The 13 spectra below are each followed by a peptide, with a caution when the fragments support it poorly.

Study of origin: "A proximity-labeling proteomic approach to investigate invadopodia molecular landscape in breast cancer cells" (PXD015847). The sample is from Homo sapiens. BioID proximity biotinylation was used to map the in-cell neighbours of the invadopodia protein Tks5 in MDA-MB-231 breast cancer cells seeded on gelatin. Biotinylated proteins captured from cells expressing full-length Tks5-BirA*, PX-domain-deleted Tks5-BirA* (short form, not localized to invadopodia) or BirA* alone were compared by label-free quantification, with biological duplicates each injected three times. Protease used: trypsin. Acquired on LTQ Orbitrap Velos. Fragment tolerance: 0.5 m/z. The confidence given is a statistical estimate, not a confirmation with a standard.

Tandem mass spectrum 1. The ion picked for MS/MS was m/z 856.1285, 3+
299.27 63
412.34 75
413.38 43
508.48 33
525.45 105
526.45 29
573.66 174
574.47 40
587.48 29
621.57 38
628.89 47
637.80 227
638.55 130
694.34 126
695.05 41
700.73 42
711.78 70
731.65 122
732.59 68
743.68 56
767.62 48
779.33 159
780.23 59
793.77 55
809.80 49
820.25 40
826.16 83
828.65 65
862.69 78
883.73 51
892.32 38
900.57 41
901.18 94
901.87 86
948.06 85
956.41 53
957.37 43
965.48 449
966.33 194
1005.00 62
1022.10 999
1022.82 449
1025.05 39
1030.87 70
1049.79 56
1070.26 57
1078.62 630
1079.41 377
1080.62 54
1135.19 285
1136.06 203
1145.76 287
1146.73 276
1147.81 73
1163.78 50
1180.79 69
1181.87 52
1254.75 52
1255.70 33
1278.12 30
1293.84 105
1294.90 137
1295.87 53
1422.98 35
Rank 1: (ac)-QGALLLEQDGIIKPWMGGEISLR - 90%
Modified residues: acetylation on the N-terminus
Share of listed intensity explained: 29%
Bonds covered: 11 of 22
Ion assignments: {"b3": 299.27, "b4": 412.34, "b5-NH3": 508.48, "b5": 525.45, "b5 13C": 526.45, "y10 2+": 573.66, "b6-NH3": 621.57, "y12 2+": 694.34, "b13 2+": 711.78, "y7": 731.65, "y7 13C": 732.59, "b7": 767.62, "y14 2+": 779.33, "y8": 862.69, "y16 2+": 900.57, "y17 2+": 965.48, "y10": 1145.76, "b11-NH3": 1163.78, "b11": 1180.79, "b11 13C": 1181.87, "b12": 1293.84}

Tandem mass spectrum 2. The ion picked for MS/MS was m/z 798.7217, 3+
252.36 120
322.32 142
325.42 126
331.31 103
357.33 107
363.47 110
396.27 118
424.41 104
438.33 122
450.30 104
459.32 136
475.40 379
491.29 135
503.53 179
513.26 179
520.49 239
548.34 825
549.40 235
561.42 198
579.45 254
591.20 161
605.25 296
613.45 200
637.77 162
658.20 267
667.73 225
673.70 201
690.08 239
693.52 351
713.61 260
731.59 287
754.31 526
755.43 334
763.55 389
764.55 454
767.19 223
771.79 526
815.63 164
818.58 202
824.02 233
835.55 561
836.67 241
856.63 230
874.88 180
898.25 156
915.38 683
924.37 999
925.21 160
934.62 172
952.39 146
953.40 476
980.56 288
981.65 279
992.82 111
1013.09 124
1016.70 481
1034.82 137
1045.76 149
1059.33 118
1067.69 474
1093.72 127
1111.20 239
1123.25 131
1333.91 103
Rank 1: KGALETD(cam)NSNSSAQVSTVGQTSR - 10% or (cam)-KGALETDNSNSSAQVSTVGQTSR - 10% or KGALE(cam)TDNSNSSAQVSTVGQTSR - 10%
Localization is not certain.
Ion assignments under the best match: {"y4": 491.29, "y5": 548.34, "y5 13C": 549.40, "b16 2+": 824.02, "y8": 835.55, "y8 13C": 836.67, "b17 2+": 874.88, "y17 2+": 898.25, "b18 2+": 924.37, "y9": 934.62, "b19 2+": 952.39, "y19 2+": 1013.09, "b20 2+": 1016.70}

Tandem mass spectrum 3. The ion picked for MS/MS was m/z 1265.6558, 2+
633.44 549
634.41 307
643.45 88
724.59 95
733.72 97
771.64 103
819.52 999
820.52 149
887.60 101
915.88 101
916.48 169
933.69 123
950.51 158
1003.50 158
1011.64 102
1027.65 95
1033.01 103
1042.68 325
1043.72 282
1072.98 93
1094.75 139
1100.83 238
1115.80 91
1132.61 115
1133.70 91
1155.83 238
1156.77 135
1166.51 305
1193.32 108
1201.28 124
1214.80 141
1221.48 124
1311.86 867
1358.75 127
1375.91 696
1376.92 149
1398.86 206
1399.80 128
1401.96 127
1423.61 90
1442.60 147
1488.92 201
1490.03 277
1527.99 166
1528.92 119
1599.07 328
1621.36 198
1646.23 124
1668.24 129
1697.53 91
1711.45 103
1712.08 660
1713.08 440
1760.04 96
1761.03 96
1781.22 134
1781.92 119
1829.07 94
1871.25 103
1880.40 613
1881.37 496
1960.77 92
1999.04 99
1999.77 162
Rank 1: (+26)-FLTALAQDGVINEEALSVTELDR - 40%
Ion assignments: {"y5": 633.44, "b6": 643.45, "b7": 771.64, "y7": 819.52, "y7 13C": 820.52, "b10": 1042.68, "y10-NH3": 1115.80, "y10": 1132.61, "y10 13C": 1133.70, "b11": 1155.83, "b11 13C": 1156.77, "y12-NH3": 1358.75, "y12": 1375.91, "y12 13C": 1376.92, "b13": 1398.86, "b13 13C": 1399.80, "y13": 1488.92, "b14": 1527.99, "b14 13C": 1528.92, "b15": 1599.07, "b16": 1712.08, "b16 13C": 1713.08, "y16": 1760.04, "y16 13C": 1761.03}

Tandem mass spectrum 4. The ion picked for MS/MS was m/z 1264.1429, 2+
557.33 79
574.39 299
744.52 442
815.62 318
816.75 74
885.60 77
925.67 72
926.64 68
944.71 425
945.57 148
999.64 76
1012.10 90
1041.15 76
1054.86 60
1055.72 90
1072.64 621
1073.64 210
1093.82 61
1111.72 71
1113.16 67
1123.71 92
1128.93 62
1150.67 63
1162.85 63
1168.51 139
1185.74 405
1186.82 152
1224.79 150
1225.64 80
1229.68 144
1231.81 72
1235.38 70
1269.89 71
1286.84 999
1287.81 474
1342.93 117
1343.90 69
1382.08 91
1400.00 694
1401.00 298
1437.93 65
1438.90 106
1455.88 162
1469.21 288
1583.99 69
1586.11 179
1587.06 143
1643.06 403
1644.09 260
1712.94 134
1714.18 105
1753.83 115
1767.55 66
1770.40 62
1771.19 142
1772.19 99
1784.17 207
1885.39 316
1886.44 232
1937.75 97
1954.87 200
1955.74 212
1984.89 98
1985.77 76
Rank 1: VEESVVNQGWITLQEAGINLD(cam)R - 70%
Ion assignments: {"y4-NH3": 557.33, "y4": 574.39, "y6": 744.52, "y7": 815.62, "y7 13C": 816.75, "b8": 885.60, "b9-NH3": 925.67, "y8": 944.71, "y8 13C": 945.57, "y9-H2O": 1054.86, "y9-NH3": 1055.72, "y9": 1072.64, "y9 13C": 1073.64, "b10-NH3": 1111.72, "b10": 1128.93, "y10": 1185.74, "y10 13C": 1186.82, "b11-NH3": 1224.79, "b11-NH3 13C": 1225.64, "y11-NH3": 1269.89, "y11": 1286.84, "y11 13C": 1287.81, "b12": 1342.93, "b12 13C": 1343.90, "y12": 1400.00, "y12 13C": 1401.00, "b13-H2O": 1437.93, "b13-NH3": 1438.90, "b13": 1455.88, "b14": 1583.99, "y13": 1586.11, "y13 13C": 1587.06, "y14": 1643.06, "y14 13C": 1644.09, "b15": 1712.94, "y15": 1771.19, "y15 13C": 1772.19, "b16": 1784.17, "y16": 1885.39, "y16 13C": 1886.44}

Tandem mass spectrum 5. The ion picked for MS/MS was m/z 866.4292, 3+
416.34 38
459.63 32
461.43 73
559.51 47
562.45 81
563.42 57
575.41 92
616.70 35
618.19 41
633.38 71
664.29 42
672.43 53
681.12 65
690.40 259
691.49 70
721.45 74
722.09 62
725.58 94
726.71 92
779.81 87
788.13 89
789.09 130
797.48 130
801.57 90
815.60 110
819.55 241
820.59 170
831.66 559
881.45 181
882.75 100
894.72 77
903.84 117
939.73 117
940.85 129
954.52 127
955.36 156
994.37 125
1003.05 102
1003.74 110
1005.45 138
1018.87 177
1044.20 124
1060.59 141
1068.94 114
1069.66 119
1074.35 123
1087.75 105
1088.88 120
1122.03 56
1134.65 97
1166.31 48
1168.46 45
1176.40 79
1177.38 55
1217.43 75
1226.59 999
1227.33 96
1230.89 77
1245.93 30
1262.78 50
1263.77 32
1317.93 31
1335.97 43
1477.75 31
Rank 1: N(deam)GFSSVQATQLQTTQSVEGATGSAVK - 95%
Modified residues: deamidation on N1
Share of listed intensity explained: 37%
Bonds covered: 12 of 25
Ion assignments: {"y5": 461.43, "y6": 562.45, "b6-H2O": 575.41, "y7": 633.38, "y8-H2O": 672.43, "y8": 690.40, "y8 13C": 691.49, "b7": 721.45, "b15-H2O 2+": 788.13, "y16 2+": 789.09, "y9": 819.55, "b16-H2O 2+": 831.66, "y18 2+": 903.84, "b18 2+": 954.52, "y20 2+": 1003.05, "y11": 1005.45, "b20 2+": 1018.87, "b21 2+": 1068.94, "b11": 1134.65, "b12": 1262.78, "b12 13C": 1263.77}

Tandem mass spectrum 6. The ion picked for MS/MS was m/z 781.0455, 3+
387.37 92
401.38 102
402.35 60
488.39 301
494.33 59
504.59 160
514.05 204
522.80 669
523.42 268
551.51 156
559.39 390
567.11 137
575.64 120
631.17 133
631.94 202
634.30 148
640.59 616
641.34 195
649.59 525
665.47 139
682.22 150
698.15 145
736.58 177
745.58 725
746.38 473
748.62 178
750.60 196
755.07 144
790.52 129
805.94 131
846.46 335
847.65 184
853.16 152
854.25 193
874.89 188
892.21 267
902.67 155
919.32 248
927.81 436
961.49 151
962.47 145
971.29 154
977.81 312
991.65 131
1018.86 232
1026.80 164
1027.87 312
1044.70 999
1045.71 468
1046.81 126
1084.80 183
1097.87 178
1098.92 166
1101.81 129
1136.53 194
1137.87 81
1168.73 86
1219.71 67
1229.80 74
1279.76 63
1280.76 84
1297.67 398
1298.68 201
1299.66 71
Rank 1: VFH(cam)YFESNSEPTTWASIIR - 30% or VFHYFE(cam)SNSEPTTWASIIR - 20% or VFHYFESNSE(cam)PTTWASIIR - 10% or (cam)-VFHYFESNSEPTTWASIIR - 10%
Localization is not certain.
Ion assignments under the best match: {"y3": 401.38, "y4": 488.39, "y9-H2O 2+": 514.05, "y9 2+": 522.80, "y5": 559.39, "y11 2+": 631.17, "b10-H2O 2+": 640.59, "b10 2+": 649.59, "b11 2+": 698.15, "y6": 745.58, "b12 2+": 748.62, "y7": 846.46, "y7 13C": 847.65, "b14 2+": 892.21, "b15 2+": 927.81, "b16 2+": 971.29, "b17 2+": 1027.87, "y9": 1044.70, "y9 13C": 1045.71, "b9": 1168.73, "b10-H2O": 1279.76, "b10": 1297.67, "b10 13C": 1298.68}

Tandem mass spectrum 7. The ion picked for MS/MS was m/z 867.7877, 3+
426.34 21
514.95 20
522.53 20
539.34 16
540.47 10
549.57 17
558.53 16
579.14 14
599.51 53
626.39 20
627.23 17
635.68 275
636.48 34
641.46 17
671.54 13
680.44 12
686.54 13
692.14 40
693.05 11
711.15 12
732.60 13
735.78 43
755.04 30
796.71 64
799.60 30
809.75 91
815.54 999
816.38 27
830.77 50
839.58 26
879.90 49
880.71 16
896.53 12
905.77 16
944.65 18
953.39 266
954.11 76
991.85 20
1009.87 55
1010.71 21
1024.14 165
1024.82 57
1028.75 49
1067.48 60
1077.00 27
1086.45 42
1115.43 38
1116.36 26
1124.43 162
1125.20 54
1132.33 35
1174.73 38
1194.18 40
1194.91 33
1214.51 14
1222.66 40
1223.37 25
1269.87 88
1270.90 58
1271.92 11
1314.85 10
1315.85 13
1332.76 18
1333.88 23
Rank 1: ASPVNDIFC(cam)QSLPGSPFK(cam)PLTLR - 70%
Ion assignments: {"y8 2+": 514.95, "y5": 599.51, "y11 2+": 635.68, "y12 2+": 692.14, "y14 2+": 799.60, "y21 3+": 815.54, "y16 2+": 953.39, "y17 2+": 1009.87, "y8": 1028.75, "y19 2+": 1124.43, "y11": 1269.87, "y11 13C": 1270.90, "b12": 1332.76}

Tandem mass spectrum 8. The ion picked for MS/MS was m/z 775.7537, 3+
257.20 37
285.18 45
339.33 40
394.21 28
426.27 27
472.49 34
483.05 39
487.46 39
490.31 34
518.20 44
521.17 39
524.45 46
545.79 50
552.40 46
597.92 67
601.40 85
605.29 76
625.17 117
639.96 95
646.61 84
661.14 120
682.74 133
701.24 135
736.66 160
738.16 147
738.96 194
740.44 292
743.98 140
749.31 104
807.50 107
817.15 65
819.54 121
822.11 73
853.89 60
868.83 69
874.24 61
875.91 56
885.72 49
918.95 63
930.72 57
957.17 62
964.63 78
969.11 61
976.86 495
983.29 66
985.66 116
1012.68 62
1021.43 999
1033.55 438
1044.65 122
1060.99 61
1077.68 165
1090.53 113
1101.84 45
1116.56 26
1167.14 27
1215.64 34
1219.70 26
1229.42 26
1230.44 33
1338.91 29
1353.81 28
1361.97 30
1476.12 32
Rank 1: (cam)-NLAGPVEIIGNIM(ox)EISNLLNK - 65% or NLAGPVE(cam)IIGNIM(ox)EISNLLNK - 5%
Localization is not certain.
Ion assignments under the best match: {"a2": 257.20, "b2": 285.18, "y4": 487.46, "y5": 601.40, "b12 2+": 625.17, "y13 2+": 738.16, "b15 2+": 819.54, "y8": 930.72, "y17 2+": 957.17, "b9": 964.63, "b18 2+": 976.86, "y18 2+": 985.66, "y19 2+ or b10": 1021.43, "b19 2+": 1033.55, "y9 or y20 2+": 1077.68, "b20 2+": 1090.53}

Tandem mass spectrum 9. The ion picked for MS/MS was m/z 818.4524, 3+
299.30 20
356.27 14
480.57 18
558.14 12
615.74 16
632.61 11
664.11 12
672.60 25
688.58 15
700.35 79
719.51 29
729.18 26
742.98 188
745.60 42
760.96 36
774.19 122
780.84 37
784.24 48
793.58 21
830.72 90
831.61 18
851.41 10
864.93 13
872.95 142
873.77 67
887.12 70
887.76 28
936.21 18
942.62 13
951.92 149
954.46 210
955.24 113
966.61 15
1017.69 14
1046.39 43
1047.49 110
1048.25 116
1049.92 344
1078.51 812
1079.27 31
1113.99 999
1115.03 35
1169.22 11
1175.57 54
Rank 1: NLAGPVEIIGNIM(ox)EISNLLNK(cam)K - 35% or NLAGPVEIIGNIM(ox)E(cam)ISNLLNKK - 25%
Localization is not certain.
Ion assignments under the best match: {"b3": 299.30, "y5": 672.60, "y18 3+": 700.35, "y20 3+": 742.98, "y12 2+": 745.60, "y13 2+": 774.19, "y14 2+": 830.72, "y15 2+": 887.12, "y16 2+": 951.92, "y18 2+": 1049.92, "b11 or y19 2+": 1078.51, "y20 2+": 1113.99}

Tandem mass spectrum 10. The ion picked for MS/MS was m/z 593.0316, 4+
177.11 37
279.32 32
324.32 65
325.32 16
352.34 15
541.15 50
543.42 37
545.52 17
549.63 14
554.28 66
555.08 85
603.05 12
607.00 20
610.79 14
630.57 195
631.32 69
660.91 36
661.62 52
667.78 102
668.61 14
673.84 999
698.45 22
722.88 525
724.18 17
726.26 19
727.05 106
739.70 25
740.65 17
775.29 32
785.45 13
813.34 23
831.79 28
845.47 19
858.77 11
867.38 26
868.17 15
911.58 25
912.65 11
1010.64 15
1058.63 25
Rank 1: (cam)-FFEARPEDVNPPKEDYGSSK - 50% or FFE(cam)ARPEDVNPPKEDYGSSK - 10% or FFEARPED(cam)VNPPKEDYGSSK - 5% or FFEARPE(cam)DVNPPKEDYGSSK - 5%
Localization is not certain.
Ion assignments under the best match: {"a1": 177.11, "a2": 324.32, "y5": 541.15, "y10 2+": 554.28, "y15 3+": 555.08, "y17 3+": 630.57, "y12 2+": 660.91, "y18-NH3 3+ or y18-H2O 3+": 667.78}

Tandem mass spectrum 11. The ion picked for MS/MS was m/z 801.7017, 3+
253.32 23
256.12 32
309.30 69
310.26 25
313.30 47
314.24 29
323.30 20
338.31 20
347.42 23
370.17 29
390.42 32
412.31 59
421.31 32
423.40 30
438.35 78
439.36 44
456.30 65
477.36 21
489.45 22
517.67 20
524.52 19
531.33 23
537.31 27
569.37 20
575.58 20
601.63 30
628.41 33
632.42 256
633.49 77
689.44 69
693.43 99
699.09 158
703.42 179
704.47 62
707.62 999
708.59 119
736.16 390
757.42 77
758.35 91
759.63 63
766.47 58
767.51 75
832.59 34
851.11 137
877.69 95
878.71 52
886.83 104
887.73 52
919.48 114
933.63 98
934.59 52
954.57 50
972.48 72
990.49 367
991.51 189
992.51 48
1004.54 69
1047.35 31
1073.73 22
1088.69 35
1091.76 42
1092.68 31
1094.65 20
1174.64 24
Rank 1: (cam)-GSKSEDSELPPQTASEAPSEGSR - 10% or GSKSED(cam)SELPPQTASEAPSEGSR - 10% or GSKSEDSE(cam)LPPQTASEAPSEGSR - 10%
Localization is not certain.
Ion assignments under the best match: {"b3-NH3": 313.30, "y6": 632.42, "y6 13C": 633.49, "y7": 703.42, "y7 13C": 704.47, "y14 2+ or b13 2+": 707.62, "y8": 832.59, "b16 2+": 851.11, "b17-H2O 2+": 877.69, "b17 2+": 886.83, "y9": 919.48, "y10 or b9": 990.49}

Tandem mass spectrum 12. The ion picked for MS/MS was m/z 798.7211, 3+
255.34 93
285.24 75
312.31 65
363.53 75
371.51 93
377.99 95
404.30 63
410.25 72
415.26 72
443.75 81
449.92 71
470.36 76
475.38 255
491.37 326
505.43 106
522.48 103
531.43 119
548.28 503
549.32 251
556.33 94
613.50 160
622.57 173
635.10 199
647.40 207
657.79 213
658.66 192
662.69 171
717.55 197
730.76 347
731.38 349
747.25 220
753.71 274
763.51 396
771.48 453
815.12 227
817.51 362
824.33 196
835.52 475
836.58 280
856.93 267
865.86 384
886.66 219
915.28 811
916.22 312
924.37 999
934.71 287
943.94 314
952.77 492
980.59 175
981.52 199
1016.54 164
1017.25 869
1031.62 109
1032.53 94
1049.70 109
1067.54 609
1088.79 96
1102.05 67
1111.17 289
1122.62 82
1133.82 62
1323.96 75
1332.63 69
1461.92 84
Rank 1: (cam)-KGALETDNSNSSAQVSTVGQTSR - 55% or K(cam)GALETDNSNSSAQVSTVGQTSR - 10% or KGALE(cam)TDNSNSSAQVSTVGQTSR - 5%
Localization is not certain.
Ion assignments under the best match: {"y3": 363.53, "b4-NH3": 410.25, "b8 2+": 443.75, "y4": 491.37, "y5-NH3": 531.43, "y5": 548.28, "b5": 556.33, "b12-H2O 2+": 622.57, "y6": 647.40, "b14 2+": 730.76, "b15-H2O 2+": 771.48, "b16-H2O 2+": 815.12, "b16 2+": 824.33, "y8": 835.52, "y8 13C": 836.58, "b8": 886.66, "b18-H2O 2+": 915.28, "b18 2+": 924.37, "y9": 934.71, "b19 2+": 952.77, "b20 2+": 1016.54, "y11": 1133.82, "b13": 1332.63}

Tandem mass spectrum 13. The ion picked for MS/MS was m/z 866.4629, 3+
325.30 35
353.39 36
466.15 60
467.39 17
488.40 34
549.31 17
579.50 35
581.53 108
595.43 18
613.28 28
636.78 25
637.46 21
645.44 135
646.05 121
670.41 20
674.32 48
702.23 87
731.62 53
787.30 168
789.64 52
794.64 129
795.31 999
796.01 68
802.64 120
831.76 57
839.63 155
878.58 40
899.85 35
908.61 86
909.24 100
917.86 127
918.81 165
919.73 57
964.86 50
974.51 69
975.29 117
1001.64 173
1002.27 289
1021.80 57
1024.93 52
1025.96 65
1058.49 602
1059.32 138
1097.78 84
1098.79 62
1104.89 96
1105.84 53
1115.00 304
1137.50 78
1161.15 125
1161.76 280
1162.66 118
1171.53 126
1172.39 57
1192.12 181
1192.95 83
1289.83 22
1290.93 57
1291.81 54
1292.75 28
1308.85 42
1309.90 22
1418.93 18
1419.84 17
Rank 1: QGALLLE(cam)QDGIIKPWM(ox)GGEISLR - 75% or QGALLLEQD(cam)GIIKPWM(ox)GGEISLR - 10%
Localization is not certain.
Ion assignments under the best match: {"y4": 488.40, "y10 2+": 581.53, "y11 2+": 645.44, "y6": 674.32, "y12 2+": 702.23, "y14 2+": 787.30, "y8": 878.58, "y16 2+": 908.61, "y17 2+": 1001.64, "y18 2+": 1058.49, "y19 2+": 1115.00, "y10": 1161.76, "y10 13C": 1162.66, "y20 2+": 1171.53, "y11": 1289.83, "b12": 1308.85, "b12 13C": 1309.90}